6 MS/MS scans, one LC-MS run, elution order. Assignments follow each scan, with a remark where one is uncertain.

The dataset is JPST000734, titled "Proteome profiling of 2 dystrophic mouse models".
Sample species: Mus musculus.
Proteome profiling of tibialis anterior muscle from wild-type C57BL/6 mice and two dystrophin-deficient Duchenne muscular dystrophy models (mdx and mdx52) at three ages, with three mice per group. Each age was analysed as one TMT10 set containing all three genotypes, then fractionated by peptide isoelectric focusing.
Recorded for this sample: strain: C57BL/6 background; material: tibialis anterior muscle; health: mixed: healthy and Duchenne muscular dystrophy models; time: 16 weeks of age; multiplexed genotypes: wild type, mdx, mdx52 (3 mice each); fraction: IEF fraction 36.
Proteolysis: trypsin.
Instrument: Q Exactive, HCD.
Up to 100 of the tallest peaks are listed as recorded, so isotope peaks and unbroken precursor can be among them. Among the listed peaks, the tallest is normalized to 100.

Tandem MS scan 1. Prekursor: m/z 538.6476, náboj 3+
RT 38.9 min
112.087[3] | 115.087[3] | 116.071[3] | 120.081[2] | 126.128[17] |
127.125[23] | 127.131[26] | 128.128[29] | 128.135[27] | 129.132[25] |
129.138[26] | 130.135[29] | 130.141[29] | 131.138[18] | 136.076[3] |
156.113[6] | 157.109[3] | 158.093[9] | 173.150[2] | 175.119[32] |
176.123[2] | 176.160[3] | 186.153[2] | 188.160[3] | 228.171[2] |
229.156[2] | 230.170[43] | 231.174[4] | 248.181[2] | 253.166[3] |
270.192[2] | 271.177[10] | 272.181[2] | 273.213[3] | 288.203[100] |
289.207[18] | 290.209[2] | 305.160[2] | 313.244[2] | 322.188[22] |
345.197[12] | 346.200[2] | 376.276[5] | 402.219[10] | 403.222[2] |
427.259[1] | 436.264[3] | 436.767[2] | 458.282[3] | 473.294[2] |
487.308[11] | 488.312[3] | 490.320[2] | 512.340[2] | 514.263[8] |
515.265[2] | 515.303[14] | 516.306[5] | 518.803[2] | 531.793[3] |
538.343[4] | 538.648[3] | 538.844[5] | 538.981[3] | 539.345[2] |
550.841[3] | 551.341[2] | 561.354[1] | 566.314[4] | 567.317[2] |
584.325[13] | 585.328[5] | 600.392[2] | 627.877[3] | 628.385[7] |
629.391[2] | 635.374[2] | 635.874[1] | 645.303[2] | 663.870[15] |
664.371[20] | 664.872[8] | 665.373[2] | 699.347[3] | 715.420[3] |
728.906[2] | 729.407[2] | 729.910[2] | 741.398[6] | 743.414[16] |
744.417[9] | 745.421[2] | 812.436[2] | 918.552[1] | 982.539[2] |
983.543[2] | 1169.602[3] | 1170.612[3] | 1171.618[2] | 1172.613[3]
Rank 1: [TMT6plex]-DGIIDK[TMT6plex]ED[Dehydrated]LR (moderate) or [TMT6plex]-DGIIDK[TMT6plex]E[Dehydrated]DLR (very low)
Measured neutral mass: 1612.921 Da
Peak annotations for the leading candidate:
| m/z | ion |
|---|---|
| 112.09 | immonium R-NH3 |
| 126.13 | reporter ion |
| 127.13 | reporter ion |
| 127.13 | reporter ion |
| 128.13 | reporter ion |
| 128.14 | reporter ion |
| 129.13 | reporter ion |
| 129.14 | reporter ion |
| 130.14 | reporter ion |
| 130.14 | reporter ion |
| 131.14 | reporter ion |
| 157.11 | y1-H2O |
| 158.09 | y1-NH3 |
| 175.12 | y1 |
| 176.12 | y1 isotope |
| 230.17 | cleaved tag |
| 231.17 | cleaved tag isotope |
| 270.19 | y2-H2O |
| 271.18 | y2-NH3 |
| 272.18 | y2-NH3 isotope |
| 288.20 | y2 |
| 289.21 | y2 isotope |
| 290.21 | y2 2nd isotope |
| 345.20 | b1 |
| 346.20 | b1 isotope |
| 402.22 | b2 |
| 403.22 | b2 isotope |
| 427.26 | y5-H2O++ |
| 436.26 | y5++ |
| 436.77 | y5++ isotope |
| 473.29 | int. DK[TMT6plex] |
| 487.31 | a3 |
| 488.31 | a3 isotope |
| 514.26 | y4 |
| 515.27 | y4 isotope |
| 515.30 | b3 |
| 516.31 | b3 isotope |
| 538.65 | precursor+++ |
| 538.98 | precursor+++ isotope |
| 550.84 | b6++ |
| 551.34 | b6++ isotope |
| 566.31 | int. K[TMT6plex]ED[Dehydrated]-H2O |
| 567.32 | int. K[TMT6plex]ED[Dehydrated]-H2O isotope |
| 584.33 | int. K[TMT6plex]ED[Dehydrated] |
| 585.33 | int. K[TMT6plex]ED[Dehydrated] isotope |
| 600.39 | a4 |
| 628.39 | b4 |
| 629.39 | b4 isotope |
| 635.37 | y9++ |
| 635.87 | y9++ isotope |
| 663.87 | b8++ |
| 664.37 | b8++ isotope |
| 664.87 | b8++ 2nd isotope |
| 665.37 | b8++ 3rd isotope |
| 699.35 | int. DK[TMT6plex]ED[Dehydrated] |
| 715.42 | a5 |
| 743.41 | b5 |
| 744.42 | b5 isotope |
| 745.42 | b5 2nd isotope |

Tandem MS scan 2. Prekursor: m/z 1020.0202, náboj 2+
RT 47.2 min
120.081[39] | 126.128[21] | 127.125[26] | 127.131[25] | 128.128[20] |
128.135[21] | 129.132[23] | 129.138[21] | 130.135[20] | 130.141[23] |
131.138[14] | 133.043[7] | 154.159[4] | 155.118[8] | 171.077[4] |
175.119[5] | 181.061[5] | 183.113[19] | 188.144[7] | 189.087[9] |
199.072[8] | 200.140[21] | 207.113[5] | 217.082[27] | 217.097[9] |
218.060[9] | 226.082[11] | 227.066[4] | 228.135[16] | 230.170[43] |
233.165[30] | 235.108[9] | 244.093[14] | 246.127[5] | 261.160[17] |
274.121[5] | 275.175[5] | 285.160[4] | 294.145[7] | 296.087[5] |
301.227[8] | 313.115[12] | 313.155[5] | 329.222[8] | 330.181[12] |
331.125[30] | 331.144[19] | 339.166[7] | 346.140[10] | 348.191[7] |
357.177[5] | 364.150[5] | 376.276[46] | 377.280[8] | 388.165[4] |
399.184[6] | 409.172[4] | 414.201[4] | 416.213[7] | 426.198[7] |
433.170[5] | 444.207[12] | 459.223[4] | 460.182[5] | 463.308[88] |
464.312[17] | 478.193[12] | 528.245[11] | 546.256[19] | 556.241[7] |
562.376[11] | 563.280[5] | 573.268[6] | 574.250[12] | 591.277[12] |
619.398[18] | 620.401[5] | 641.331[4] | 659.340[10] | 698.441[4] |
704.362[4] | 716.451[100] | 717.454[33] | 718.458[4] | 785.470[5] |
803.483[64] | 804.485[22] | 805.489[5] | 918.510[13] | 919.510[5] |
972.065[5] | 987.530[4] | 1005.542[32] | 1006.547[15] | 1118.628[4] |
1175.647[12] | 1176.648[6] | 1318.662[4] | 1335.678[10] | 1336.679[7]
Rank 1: IFSENIC[Carbamidomethyl]GLSDSPGVSK[TMT6plex] (very high)
Modified residues: carbamidomethylation on C7 and a TMT 6/10/11-plex tag on K17 | Formula: C85[13C]4H144N21[15N]O30S | Source protein: Myosin-binding protein C, fast-type (Mybpc2, Q5XKE0) | Measured neutral mass: 2038.026 Da
Peak annotations:
| m/z | ion |
|---|---|
| 120.08 | immonium F |
| 126.13 | reporter ion |
| 127.13 | reporter ion |
| 127.13 | reporter ion |
| 128.13 | reporter ion |
| 128.14 | reporter ion |
| 129.13 | reporter ion |
| 129.14 | reporter ion |
| 130.14 | reporter ion |
| 130.14 | reporter ion |
| 131.14 | reporter ion |
| 133.04 | immonium C(cam) |
| 189.09 | int. SE-CO |
| 199.07 | int. SE-H2O |
| 200.14 | int. NI-CO |
| 207.11 | int. FS-CO |
| 217.08 | int. SE |
| 217.10 | int. FS-H2O |
| 218.06 | int. C[Carbamidomethyl]G |
| 226.08 | int. EN-H2O |
| 228.14 | int. NI |
| 230.17 | cleaved tag |
| 233.17 | a2 |
| 235.11 | int. FS |
| 244.09 | int. EN |
| 246.13 | int. IC[Carbamidomethyl]-CO |
| 261.16 | b2 |
| 274.12 | int. IC[Carbamidomethyl] |
| 313.12 | int. SEN-H2O |
| 330.18 | b3-H2O |
| 331.13 | int. SEN |
| 331.14 | int. IC[Carbamidomethyl]G |
| 339.17 | int. ENI-H2O |
| 346.14 | int. FSE-H2O |
| 348.19 | b3 |
| 357.18 | int. ENI |
| 364.15 | int. FSE |
| 376.28 | y1 |
| 377.28 | y1 isotope |
| 388.17 | int. NIC[Carbamidomethyl] |
| 444.21 | int. SENI |
| 459.22 | b4-H2O |
| 463.31 | y2 |
| 464.31 | y2 isotope |
| 478.19 | int. FSEN |
| 562.38 | y3 |
| 563.28 | a5 |
| 573.27 | b5-H2O |
| 574.25 | b5-NH3 |
| 591.28 | b5 |
| 619.40 | y4 |
| 620.40 | y4 isotope |
| 659.34 | y11-H2O++ |
| 698.44 | y5-H2O |
| 704.36 | b6 |
| 716.45 | y5 |
| 717.45 | y5 isotope |
| 718.46 | y5 2nd isotope |
| 785.47 | y6-H2O |
| 803.48 | y6 |
| 804.49 | y6 isotope |
| 805.49 | y6 2nd isotope |
| 918.51 | y7 |
| 919.51 | y7 isotope |
| 987.53 | y8-H2O |
| 1005.54 | y8 |
| 1006.55 | y8 isotope |
| 1118.63 | y9 |
| 1175.65 | y10 |
| 1176.65 | y10 isotope |
| 1318.66 | y11-NH3 |
| 1335.68 | y11 |
| 1336.68 | y11 isotope |

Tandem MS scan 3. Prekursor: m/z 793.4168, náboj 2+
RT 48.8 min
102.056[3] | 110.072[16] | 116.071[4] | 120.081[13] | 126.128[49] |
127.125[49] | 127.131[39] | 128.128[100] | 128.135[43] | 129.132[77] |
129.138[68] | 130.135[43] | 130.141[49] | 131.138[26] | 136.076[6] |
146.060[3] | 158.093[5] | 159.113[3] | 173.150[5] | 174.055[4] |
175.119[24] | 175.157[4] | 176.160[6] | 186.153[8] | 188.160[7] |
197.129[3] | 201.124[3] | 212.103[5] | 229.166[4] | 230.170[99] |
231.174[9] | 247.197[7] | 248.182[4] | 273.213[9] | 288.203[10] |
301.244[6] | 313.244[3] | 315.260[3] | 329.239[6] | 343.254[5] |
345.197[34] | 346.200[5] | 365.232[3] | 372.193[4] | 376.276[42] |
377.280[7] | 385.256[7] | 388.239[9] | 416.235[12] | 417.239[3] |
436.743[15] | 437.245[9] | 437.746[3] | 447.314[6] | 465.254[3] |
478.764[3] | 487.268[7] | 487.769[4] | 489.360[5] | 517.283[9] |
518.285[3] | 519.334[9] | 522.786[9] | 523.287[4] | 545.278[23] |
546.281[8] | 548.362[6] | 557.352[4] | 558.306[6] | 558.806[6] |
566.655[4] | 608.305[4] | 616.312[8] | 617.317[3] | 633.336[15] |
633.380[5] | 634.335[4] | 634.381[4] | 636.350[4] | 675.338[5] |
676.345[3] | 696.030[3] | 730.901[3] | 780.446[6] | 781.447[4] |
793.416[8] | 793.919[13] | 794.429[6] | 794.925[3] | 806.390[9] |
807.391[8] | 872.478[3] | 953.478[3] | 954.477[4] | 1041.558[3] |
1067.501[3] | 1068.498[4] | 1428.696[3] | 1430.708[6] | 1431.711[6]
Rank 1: [TMT6plex]-DAEAW[Trp->Kynurenin]FQEK[TMT6plex] (high)
Modified residues: a TMT 6/10/11-plex tag on the N-terminus, oxidation to kynurenine on W5 and a TMT 6/10/11-plex tag on K9 | Formula: C66[13C]8H110N14[15N]2O22 | Measured neutral mass: 1584.819 Da
Peak annotations:
| m/z | ion |
|---|---|
| 102.06 | immonium E |
| 120.08 | immonium F |
| 126.13 | reporter ion |
| 127.13 | reporter ion |
| 127.13 | reporter ion |
| 128.13 | reporter ion |
| 128.14 | reporter ion |
| 129.13 | reporter ion |
| 129.14 | reporter ion |
| 130.14 | reporter ion |
| 130.14 | reporter ion |
| 131.14 | reporter ion |
| 230.17 | cleaved tag |
| 231.17 | cleaved tag isotope |
| 345.20 | b1 |
| 346.20 | b1 isotope |
| 376.28 | y1 |
| 377.28 | y1 isotope |
| 388.24 | a2 |
| 416.24 | b2 |
| 417.24 | b2 isotope |
| 517.28 | a3 |
| 518.29 | a3 isotope |
| 545.28 | b3 |
| 546.28 | b3 isotope |
| 616.31 | b4 |
| 617.32 | b4 isotope |
| 633.38 | y3 |
| 634.38 | y3 isotope |
| 780.45 | y4 |
| 781.45 | y4 isotope |
| 793.42 | precursor++ |
| 793.92 | precursor++ isotope |
| 806.39 | b5 |
| 807.39 | b5 isotope |
| 1041.56 | y6 |

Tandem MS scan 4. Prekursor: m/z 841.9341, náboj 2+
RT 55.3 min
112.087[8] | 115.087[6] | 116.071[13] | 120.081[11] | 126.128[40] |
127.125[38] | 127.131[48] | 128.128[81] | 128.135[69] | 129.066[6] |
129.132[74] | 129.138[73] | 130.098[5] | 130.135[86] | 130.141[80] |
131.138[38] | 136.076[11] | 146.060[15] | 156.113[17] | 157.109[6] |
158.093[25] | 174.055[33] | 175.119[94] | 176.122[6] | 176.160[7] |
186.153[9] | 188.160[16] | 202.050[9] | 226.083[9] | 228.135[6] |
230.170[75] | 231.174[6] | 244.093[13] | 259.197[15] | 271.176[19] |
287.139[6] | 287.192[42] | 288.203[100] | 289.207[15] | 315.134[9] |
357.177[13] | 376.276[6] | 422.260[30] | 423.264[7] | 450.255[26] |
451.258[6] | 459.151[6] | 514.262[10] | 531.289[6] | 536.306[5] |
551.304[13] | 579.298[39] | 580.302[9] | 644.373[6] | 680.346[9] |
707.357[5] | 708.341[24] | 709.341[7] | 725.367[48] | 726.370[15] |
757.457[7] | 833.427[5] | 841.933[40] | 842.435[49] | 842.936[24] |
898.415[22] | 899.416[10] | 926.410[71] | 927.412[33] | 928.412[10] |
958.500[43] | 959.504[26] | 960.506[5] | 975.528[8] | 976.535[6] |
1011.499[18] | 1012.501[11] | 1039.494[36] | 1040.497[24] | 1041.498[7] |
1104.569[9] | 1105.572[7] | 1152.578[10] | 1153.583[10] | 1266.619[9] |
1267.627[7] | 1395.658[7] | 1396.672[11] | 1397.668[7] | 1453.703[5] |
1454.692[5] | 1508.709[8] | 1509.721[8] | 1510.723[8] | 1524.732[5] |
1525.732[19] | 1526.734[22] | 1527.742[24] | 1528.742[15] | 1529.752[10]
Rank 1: [TMT6plex]-GYEEW[Dioxidation]LLNEIR (high)
Modified residues: a TMT 6/10/11-plex tag on the N-terminus and dioxidation on W5 | Formula: C73[13C]4H116N17[15N]O24 | Measured neutral mass: 1681.854 Da
Peak annotations:
| m/z | ion |
|---|---|
| 112.09 | immonium R-NH3 |
| 126.13 | reporter ion |
| 127.13 | reporter ion |
| 127.13 | reporter ion |
| 128.13 | reporter ion |
| 128.14 | reporter ion |
| 129.13 | reporter ion |
| 129.14 | reporter ion |
| 130.14 | reporter ion |
| 130.14 | reporter ion |
| 131.14 | reporter ion |
| 136.08 | immonium Y |
| 157.11 | y1-H2O |
| 158.09 | y1-NH3 |
| 175.12 | y1 |
| 176.12 | y1 isotope |
| 226.08 | int. NE-H2O |
| 228.14 | int. LN |
| 230.17 | cleaved tag |
| 231.17 | cleaved tag isotope |
| 244.09 | int. NE |
| 259.20 | a1 |
| 271.18 | y2-NH3 |
| 287.19 | b1 |
| 288.20 | y2 |
| 289.21 | y2 isotope |
| 357.18 | int. LNE |
| 422.26 | a2 |
| 423.26 | a2 isotope |
| 450.26 | b2 |
| 451.26 | b2 isotope |
| 514.26 | y4-NH3 |
| 531.29 | y4 |
| 551.30 | a3 |
| 579.30 | b3 |
| 580.30 | b3 isotope |
| 644.37 | y5 |
| 680.35 | a4 |
| 708.34 | b4 |
| 709.34 | b4 isotope |
| 757.46 | y6 |
| 833.43 | precursor-NH3++ |
| 841.93 | precursor++ |
| 842.44 | precursor++ isotope |
| 842.94 | precursor++ 2nd isotope |
| 898.42 | a5 |
| 899.42 | a5 isotope |
| 926.41 | b5 |
| 927.41 | b5 isotope |
| 928.41 | b5 2nd isotope |
| 958.50 | y7-NH3 |
| 959.50 | y7-NH3 isotope |
| 960.51 | y7-NH3 2nd isotope |
| 975.53 | y7 |
| 976.54 | y7 isotope |
| 1011.50 | a6 |
| 1012.50 | a6 isotope |
| 1039.49 | b6 |
| 1040.50 | b6 isotope |
| 1041.50 | b6 2nd isotope |
| 1104.57 | y8 |
| 1105.57 | y8 isotope |
| 1152.58 | b7 |
| 1153.58 | b7 isotope |
| 1266.62 | b8 |
| 1267.63 | b8 isotope |
| 1395.66 | b9 |
| 1396.67 | y10 |
| 1397.67 | y10 isotope |

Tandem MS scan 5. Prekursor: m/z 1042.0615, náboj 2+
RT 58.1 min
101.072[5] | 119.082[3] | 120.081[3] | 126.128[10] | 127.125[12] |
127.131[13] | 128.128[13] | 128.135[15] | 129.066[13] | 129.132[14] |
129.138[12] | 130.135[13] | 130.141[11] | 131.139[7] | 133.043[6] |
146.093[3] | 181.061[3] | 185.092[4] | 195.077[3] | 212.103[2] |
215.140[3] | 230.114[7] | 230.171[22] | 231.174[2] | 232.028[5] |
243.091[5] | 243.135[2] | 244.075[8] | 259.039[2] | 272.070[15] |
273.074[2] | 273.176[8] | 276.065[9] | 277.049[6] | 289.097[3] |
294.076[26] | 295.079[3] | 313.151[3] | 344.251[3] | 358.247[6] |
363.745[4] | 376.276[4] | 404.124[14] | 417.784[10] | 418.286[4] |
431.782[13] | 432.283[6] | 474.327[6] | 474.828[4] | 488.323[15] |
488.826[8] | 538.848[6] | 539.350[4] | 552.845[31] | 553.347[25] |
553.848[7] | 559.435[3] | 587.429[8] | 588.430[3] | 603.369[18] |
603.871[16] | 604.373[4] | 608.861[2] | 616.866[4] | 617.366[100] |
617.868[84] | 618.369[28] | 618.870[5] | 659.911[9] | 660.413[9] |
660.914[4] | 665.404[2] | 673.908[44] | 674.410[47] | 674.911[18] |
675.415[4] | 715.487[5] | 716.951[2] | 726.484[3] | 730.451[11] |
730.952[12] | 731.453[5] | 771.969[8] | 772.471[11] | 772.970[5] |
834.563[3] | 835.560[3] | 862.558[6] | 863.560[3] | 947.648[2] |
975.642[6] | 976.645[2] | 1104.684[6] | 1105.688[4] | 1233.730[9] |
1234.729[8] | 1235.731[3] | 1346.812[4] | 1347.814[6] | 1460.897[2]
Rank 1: [TMT6plex]-K[TMT6plex]QFLEELLTTQC[Carbamidomethyl]D (very high)
Modified residues: a TMT 6/10/11-plex tag on the N-terminus, a TMT 6/10/11-plex tag on K1 and carbamidomethylation on C12 | Formula: C86[13C]8H153N19[15N]2O29S | Measured neutral mass: 2082.108 Da
Peak annotations:
| m/z | ion |
|---|---|
| 101.07 | immonium Q |
| 120.08 | immonium F |
| 126.13 | reporter ion |
| 127.13 | reporter ion |
| 127.13 | reporter ion |
| 128.13 | reporter ion |
| 128.14 | reporter ion |
| 129.13 | reporter ion |
| 129.14 | reporter ion |
| 130.14 | reporter ion |
| 130.14 | reporter ion |
| 131.14 | reporter ion |
| 133.04 | immonium C(cam) |
| 212.10 | int. TQ-H2O |
| 215.14 | int. LT |
| 230.11 | int. TQ |
| 230.17 | cleaved tag |
| 231.17 | cleaved tag isotope |
| 243.14 | int. LE |
| 276.07 | y2-H2O |
| 289.10 | int. QC[Carbamidomethyl] |
| 294.08 | y2 |
| 295.08 | y2 isotope |
| 404.12 | y3-H2O |
| 559.44 | a1 |
| 587.43 | b1 |
| 588.43 | b1 isotope |
| 617.37 | b6++ |
| 617.87 | b6++ isotope |
| 618.37 | b6++ 2nd isotope |
| 618.87 | b6++ 3rd isotope |
| 673.91 | b7++ |
| 674.41 | b7++ isotope |
| 674.91 | b7++ 2nd isotope |
| 675.42 | b7++ 3rd isotope |
| 715.49 | b2 |
| 730.45 | b8++ |
| 730.95 | b8++ isotope |
| 731.45 | b8++ 2nd isotope |
| 771.97 | b9-H2O++ |
| 772.47 | b9-H2O++ isotope |
| 772.97 | b9-H2O++ 2nd isotope |
| 834.56 | a3 |
| 835.56 | a3 isotope |
| 862.56 | b3 |
| 863.56 | b3 isotope |
| 947.65 | a4 |
| 975.64 | b4 |
| 976.65 | b4 isotope |
| 1104.68 | b5 |
| 1105.69 | b5 isotope |
| 1233.73 | b6 |
| 1234.73 | b6 isotope |
| 1235.73 | b6 2nd isotope |
| 1346.81 | b7 |
| 1347.81 | b7 isotope |

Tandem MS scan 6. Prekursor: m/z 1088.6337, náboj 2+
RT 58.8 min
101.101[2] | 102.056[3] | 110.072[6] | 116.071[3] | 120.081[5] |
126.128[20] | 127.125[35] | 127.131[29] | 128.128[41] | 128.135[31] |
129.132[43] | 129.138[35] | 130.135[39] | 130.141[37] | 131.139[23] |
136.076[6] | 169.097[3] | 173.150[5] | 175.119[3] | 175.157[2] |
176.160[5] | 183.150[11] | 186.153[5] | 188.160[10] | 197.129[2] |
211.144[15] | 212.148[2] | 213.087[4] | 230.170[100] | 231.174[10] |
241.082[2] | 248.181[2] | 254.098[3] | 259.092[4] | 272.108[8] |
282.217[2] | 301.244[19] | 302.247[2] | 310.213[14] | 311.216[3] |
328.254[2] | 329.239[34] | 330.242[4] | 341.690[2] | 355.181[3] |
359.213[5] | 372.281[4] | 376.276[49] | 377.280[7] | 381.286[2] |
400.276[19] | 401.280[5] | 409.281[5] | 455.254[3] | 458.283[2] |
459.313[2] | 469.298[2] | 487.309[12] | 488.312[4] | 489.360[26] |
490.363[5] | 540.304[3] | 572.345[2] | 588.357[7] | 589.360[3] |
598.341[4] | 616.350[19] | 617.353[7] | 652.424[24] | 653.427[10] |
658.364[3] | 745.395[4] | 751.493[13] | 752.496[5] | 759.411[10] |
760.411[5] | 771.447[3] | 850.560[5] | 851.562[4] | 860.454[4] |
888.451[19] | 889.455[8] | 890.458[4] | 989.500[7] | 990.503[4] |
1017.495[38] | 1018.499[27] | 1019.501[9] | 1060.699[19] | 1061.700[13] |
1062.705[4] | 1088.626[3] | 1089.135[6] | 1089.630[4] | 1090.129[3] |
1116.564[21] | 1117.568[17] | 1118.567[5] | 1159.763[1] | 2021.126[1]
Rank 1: [TMT6plex]-VASEE[Methyl]EEVPLVVYLK[TMT6plex] (low) or [TMT6plex]-VASEEE[Methyl]EVPLVVYLK[TMT6plex] (low)
Source protein: Synaptopodin (Synpo, Q8CC35) | Measured neutral mass: 2175.253 Da
Peak annotations for the leading candidate:
| m/z | ion |
|---|---|
| 102.06 | immonium E |
| 126.13 | reporter ion |
| 127.13 | reporter ion |
| 127.13 | reporter ion |
| 128.13 | reporter ion |
| 128.14 | reporter ion |
| 129.13 | reporter ion |
| 129.14 | reporter ion |
| 130.14 | reporter ion |
| 130.14 | reporter ion |
| 131.14 | reporter ion |
| 136.08 | immonium Y |
| 183.15 | int. PL-CO |
| 197.13 | int. VP |
| 211.14 | int. PL |
| 212.15 | int. PL isotope |
| 230.17 | cleaved tag |
| 231.17 | cleaved tag isotope |
| 241.08 | int. EE-H2O |
| 259.09 | int. EE |
| 301.24 | a1 |
| 302.25 | a1 isotope |
| 310.21 | int. VPL |
| 311.22 | int. VPL isotope |
| 329.24 | b1 |
| 330.24 | b1 isotope |
| 372.28 | a2 |
| 376.28 | y1 |
| 377.28 | y1 isotope |
| 400.28 | b2 |
| 401.28 | b2 isotope |
| 409.28 | int. VPLV |
| 459.31 | a3 |
| 469.30 | b3-H2O |
| 487.31 | b3 |
| 488.31 | b3 isotope |
| 489.36 | y2 |
| 490.36 | y2 isotope |
| 572.35 | int. PLVVY |
| 588.36 | a4 |
| 589.36 | a4 isotope |
| 598.34 | b4-H2O |
| 616.35 | b4 |
| 617.35 | b4 isotope |
| 652.42 | y3 |
| 653.43 | y3 isotope |
| 751.49 | y4 |
| 752.50 | y4 isotope |
| 759.41 | b5 |
| 760.41 | b5 isotope |
| 850.56 | y5 |
| 851.56 | y5 isotope |
| 860.45 | a6 |
| 888.45 | b6 |
| 889.46 | b6 isotope |
| 890.46 | b6 2nd isotope |
| 989.50 | a7 |
| 990.50 | a7 isotope |
| 1017.50 | b7 |
| 1018.50 | b7 isotope |
| 1019.50 | b7 2nd isotope |
| 1060.70 | y7 |
| 1061.70 | y7 isotope |
| 1062.71 | y7 2nd isotope |
| 1088.63 | precursor++ |
| 1089.14 | precursor++ isotope |
| 1089.63 | precursor++ 2nd isotope |
| 1090.13 | precursor++ 3rd isotope |
| 1116.56 | b8 |
| 1117.57 | b8 isotope |
| 1118.57 | b8 2nd isotope |
| 1159.76 | y8 |